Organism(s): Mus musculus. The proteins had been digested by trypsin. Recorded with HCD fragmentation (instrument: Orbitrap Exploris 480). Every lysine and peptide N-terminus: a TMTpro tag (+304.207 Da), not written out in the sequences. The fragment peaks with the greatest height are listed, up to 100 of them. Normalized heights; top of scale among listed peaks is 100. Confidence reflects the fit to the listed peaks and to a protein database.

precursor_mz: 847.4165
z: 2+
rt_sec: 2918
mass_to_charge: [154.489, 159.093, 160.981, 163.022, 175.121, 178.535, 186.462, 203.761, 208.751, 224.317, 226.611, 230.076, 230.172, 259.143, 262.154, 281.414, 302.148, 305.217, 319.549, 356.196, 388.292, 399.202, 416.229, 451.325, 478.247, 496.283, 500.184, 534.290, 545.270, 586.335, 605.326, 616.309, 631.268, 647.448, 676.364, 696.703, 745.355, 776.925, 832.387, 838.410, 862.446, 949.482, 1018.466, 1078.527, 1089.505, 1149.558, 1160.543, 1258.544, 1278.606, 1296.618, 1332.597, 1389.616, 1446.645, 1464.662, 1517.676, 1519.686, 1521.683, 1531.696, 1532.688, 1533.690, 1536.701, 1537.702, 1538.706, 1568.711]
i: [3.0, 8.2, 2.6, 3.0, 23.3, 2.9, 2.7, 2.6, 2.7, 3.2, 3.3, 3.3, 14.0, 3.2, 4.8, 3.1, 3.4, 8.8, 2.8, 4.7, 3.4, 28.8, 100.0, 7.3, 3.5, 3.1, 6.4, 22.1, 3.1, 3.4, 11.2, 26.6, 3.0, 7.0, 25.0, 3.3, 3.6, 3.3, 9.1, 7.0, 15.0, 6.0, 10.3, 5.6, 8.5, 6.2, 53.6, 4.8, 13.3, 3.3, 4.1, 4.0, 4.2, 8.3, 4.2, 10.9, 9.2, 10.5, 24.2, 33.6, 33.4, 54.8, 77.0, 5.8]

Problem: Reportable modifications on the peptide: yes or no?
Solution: No, there is none to report.

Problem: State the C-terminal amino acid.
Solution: Arginine, symbol R.

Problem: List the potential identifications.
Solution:
1. GGDAAWSEAEPGSR | 0.99

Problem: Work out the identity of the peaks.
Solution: 159.093 [imm(W)], 175.121 [y1], 262.154 [y2], 302.148 [y3-NH3], 305.217 [intact tag], 399.202 [y4-NH3], 416.229 [y4], 534.290 [b3], 545.270 [y5], 605.326 [b4], 616.309 [y6], 676.364 [b5], 745.355 [y7], 832.387 [y8], 838.410 [parent-H2O^2+], 862.446 [b6], 949.482 [b7], 1018.466 [y9], 1078.527 [b8], 1089.505 [y10], 1149.558 [b9], 1160.543 [y11], 1258.544 [y12-NH3], 1278.606 [b10], 1332.597 [y13]